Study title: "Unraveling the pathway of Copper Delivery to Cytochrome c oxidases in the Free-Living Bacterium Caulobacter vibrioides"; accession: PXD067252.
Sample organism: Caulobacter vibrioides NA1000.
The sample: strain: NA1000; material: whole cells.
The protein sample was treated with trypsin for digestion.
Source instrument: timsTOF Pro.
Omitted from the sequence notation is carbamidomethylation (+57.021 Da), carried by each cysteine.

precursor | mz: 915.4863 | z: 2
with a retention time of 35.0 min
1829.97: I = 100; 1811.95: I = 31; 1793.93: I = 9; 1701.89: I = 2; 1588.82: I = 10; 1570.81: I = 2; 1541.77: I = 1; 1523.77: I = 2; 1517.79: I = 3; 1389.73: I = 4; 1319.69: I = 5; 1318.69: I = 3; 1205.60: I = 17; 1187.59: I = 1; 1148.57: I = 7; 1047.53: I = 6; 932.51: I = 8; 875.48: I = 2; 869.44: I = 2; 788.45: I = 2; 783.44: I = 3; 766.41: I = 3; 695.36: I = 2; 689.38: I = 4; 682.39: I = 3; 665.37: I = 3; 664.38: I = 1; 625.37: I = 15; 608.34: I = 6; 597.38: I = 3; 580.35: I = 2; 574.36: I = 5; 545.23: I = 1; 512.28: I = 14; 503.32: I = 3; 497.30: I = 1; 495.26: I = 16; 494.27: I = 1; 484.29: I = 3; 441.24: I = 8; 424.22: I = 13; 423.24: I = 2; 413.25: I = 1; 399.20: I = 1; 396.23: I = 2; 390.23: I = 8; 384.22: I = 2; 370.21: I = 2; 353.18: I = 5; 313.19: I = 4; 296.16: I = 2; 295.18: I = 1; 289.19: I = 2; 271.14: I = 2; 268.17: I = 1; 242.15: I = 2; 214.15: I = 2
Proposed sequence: QIAGAALGTDGSVDAITAAK
Assignment confidence: 99%
Chemical formula: C77H132N22O29 | Calculated monoisotopic mass: 1828.9531 Da | Precursor error: +2.7 ppm | Explained intensity: 84% | Cleavages seen: 17 of 19 | Source protein: Elongation factor Ts (tsf, B8GWS2) | Taxon: Caulobacter vibrioides | Observed mass: 1828.958 Da | Residues whose order the peaks leave open: A18-K20
Peaks accounted for: 289.19 [y3 +AAK]; 390.23 [y4 +T]; 503.32 [y5 +I]; 574.36 [y6 +A]; 689.38 [y7 +D]; 788.45 [y8 +V]; 875.48 [y9 +S]; 932.51 [y10 +G]; 1047.53 [y11 +D]; 1148.57 [y12 +T]; 1205.60 [y13 +G]; 1318.69 [y14 +L]; 1389.73 [y15 +A]; 695.36 [y15²⁺]; 1517.79 [y17 +GA]; 1588.82 [y18 +A]; 1701.89 [y19 +I]; 242.15 [b2 +QI]; 313.19 [b3 +A]; 370.21 [b4 +G]; 441.24 [b5 +A]; 512.28 [b6 +A]; 625.37 [b7 +L]; 682.39 [b8 +G]; 783.44 [b9 +T]; 1541.77 [b17]; 1187.59 [y13-H2O]; 1570.81 [y18-H2O]; 295.18 [b3-H2O]; 296.16 [b3-NH3]; 353.18 [b4-NH3]; 423.24 [b5-H2O]; 424.22 [b5-NH3]; 494.27 [b6-H2O]; 495.26 [b6-NH3]; 608.34 [b7-NH3]; 664.38 [b8-H2O]; 665.37 [b8-NH3]; 766.41 [b9-NH3]; 1523.77 [b17-H2O]; 214.15 [a2]; 413.25 [a5]; 484.29 [a6]; 597.38 [a7]; 1829.97 [prec]; 271.14 [internal AGAA]